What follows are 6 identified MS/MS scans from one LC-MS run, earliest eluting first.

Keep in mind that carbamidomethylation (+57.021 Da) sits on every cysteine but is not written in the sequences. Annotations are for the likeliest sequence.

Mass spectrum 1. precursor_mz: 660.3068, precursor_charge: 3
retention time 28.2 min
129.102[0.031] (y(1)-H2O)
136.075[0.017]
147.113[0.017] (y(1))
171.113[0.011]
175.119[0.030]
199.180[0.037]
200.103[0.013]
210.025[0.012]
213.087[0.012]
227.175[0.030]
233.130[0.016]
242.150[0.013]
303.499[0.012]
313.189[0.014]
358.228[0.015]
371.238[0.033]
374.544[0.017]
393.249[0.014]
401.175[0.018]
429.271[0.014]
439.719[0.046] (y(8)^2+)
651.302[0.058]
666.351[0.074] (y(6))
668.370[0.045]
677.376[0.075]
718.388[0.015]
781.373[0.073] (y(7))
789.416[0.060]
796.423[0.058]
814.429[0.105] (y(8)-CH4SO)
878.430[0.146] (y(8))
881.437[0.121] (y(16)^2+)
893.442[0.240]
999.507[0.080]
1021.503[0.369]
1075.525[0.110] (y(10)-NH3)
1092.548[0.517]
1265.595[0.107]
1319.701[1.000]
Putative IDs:
* GCAQEHFGITPDLTTM[+15.9949]GK	highly likely
Error: +3.1 ppm
Observed mass: 1977.899 Da

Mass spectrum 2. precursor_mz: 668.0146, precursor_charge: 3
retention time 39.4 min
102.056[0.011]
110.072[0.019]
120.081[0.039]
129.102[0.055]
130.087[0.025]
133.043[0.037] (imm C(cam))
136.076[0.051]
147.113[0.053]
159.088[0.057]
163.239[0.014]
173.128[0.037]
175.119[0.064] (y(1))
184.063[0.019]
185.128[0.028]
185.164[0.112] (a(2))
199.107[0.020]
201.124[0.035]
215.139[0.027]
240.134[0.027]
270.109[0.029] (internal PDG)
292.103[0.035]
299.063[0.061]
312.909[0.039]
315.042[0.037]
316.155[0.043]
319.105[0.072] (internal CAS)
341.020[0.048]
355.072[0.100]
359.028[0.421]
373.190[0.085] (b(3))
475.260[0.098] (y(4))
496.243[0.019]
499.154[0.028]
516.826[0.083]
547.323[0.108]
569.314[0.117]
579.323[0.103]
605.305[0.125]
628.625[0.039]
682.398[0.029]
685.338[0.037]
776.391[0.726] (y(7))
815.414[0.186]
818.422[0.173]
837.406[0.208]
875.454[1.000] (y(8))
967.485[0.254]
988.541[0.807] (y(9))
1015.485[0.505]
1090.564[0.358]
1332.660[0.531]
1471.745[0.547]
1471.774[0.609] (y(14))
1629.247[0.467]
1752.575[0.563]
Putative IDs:
* VLCASPDGTLLVSVDKDGR	highly likely
Error: +0.9 ppm
Observed mass: 2001.022 Da

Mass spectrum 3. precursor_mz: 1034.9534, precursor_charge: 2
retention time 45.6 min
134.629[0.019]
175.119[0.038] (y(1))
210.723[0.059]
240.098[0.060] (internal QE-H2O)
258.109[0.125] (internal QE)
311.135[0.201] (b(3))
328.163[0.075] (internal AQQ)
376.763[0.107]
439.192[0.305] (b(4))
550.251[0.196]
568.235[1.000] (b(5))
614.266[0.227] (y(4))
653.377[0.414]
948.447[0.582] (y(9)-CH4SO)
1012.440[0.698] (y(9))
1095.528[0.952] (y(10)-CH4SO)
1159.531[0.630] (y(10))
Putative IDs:
* [-17.0265]-QAQQEAEAAFGNGAVYM[+15.9949]ER	highly likely
Error: -1.6 ppm
Observed mass: 2067.892 Da

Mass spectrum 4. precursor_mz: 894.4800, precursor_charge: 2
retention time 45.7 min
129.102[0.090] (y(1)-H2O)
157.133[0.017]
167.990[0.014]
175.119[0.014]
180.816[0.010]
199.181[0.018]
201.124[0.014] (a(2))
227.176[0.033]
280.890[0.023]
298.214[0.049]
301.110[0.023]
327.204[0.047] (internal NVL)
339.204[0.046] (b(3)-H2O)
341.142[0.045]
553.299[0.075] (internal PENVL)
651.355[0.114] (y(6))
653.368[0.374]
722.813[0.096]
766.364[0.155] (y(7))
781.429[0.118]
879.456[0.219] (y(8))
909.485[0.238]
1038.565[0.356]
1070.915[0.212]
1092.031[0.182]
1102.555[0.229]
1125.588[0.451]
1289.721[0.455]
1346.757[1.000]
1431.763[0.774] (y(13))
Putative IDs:
* DLKPENVLIDGQGYVK	highly likely
Error: -0.6 ppm
Observed mass: 1786.945 Da
Further peaks fit a co-eluting peptide: AILAAGPLAVQQPPAAAAR, 2+, precursor 893.52. Ions: y(1) 175.119 | b(3) 298.214 | y(8) 781.429 | y(9) 909.485 | y(14) 1346.757

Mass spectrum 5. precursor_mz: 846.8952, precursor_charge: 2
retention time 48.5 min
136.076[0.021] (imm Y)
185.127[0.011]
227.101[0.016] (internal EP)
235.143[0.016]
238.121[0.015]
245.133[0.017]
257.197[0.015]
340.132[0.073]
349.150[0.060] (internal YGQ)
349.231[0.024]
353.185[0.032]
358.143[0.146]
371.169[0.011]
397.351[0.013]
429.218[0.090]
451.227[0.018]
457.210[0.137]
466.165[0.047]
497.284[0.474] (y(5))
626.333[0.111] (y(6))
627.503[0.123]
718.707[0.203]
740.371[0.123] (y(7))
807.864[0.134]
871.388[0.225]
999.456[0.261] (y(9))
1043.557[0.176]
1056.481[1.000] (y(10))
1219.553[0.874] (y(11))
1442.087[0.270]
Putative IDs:
* CTLVYGQMNEPPGAR	highly likely
Error: -0.1 ppm
Observed mass: 1691.776 Da

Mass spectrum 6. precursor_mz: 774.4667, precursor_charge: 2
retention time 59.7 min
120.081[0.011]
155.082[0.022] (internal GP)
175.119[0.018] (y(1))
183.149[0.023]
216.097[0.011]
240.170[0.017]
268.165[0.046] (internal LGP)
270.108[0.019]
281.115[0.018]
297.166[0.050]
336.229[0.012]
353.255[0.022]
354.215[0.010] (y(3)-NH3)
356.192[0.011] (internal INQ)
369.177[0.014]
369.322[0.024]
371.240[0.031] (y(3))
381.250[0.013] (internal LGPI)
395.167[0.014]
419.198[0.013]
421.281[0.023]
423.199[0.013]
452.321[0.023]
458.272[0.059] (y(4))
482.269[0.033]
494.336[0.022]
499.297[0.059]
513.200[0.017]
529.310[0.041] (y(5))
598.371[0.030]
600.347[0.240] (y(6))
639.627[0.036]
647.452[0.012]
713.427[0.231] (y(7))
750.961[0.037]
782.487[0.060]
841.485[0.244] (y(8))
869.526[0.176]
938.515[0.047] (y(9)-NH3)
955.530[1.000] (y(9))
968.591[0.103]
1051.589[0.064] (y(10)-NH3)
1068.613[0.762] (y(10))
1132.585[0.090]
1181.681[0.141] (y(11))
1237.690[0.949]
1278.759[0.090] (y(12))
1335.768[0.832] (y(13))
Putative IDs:
* VLGPIINQIAASPVR	almost certain
Error: -0.4 ppm
Observed mass: 1546.919 Da

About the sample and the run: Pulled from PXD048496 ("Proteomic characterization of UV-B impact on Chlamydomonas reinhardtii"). Sample species: Chlamydomonas reinhardtii. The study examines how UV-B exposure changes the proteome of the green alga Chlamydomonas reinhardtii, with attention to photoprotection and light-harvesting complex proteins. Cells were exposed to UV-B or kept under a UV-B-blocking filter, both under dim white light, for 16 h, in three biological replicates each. Recorded for this sample: material: cells, membrane-enriched pellet; treatment: control (UV-B blocked); time: 16 h; medium: High Salt Medium. For digestion, trypsin was used. Measured on Q Exactive HF.